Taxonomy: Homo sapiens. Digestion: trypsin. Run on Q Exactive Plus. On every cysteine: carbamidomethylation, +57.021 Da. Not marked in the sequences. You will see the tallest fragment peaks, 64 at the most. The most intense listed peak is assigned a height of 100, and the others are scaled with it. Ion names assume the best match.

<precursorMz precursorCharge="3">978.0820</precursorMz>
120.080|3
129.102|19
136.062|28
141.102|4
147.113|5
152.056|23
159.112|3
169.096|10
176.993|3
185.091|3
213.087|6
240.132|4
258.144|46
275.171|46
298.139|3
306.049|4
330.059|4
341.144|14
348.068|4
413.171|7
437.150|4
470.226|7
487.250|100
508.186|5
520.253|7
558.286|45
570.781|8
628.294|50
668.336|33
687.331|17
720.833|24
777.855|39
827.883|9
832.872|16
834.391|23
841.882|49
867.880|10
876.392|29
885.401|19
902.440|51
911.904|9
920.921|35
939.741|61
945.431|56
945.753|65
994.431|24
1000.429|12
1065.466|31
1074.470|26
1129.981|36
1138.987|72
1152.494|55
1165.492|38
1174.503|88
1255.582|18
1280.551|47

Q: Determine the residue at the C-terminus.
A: K = lysine.

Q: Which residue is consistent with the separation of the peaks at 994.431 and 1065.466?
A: Here the gap is 71.035, a match for alanine (A) with its residue mass of 71.037.

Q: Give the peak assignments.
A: y1 147.113 | y2 275.171 | y4 487.250 | y5 558.286 | y6 687.331 | y7 834.391 | y8 994.431 | y9 1065.466 | y10 1152.494 | y11 1280.551 | b8 1000.429 | y1-H2O 129.102 | y2-NH3 258.144 | y4-NH3 470.226 | b2-H3PO4 169.096 | b3-H3PO4 298.139 | b4-H3PO4 413.171 | b6-H3PO4 668.336 | b8-H3PO4 902.440 | b9-H3PO4^2 520.253 | b10-H3PO4^2 570.781 | b11-H3PO4 1255.582 | b11-H3PO4^2 628.294 | b13-H3PO4^2 720.833 | b14-H3PO4^2 777.855 | b15-H3PO4^2 841.882 | b16-H3PO4^2 885.401 | b17-H3PO4^2 920.921 | b19-H3PO4^2 1074.470 | b20-H3PO4^2 1138.987 | b21-H3PO4^2 1174.503 | parent-H3PO4^3 945.431 | internal PD-CO 185.091 | internal PD 213.087 | internal PDQ 341.144 | internal CFE 437.150 | internal ACFE 508.186 | imm. F 120.080

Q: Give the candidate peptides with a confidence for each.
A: S[Phospho]VEDVRPHHTDANNQSACFEAPDQK (confident, 99%)

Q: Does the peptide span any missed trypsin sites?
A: Zero.

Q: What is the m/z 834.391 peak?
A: m/z 834.391: y7, the last 7 residues (FEAPDQK), charge 1+.

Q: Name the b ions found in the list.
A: b8.

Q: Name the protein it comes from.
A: Protein PRRC2C (PRRC2C, Q9Y520), residues 878 to 902.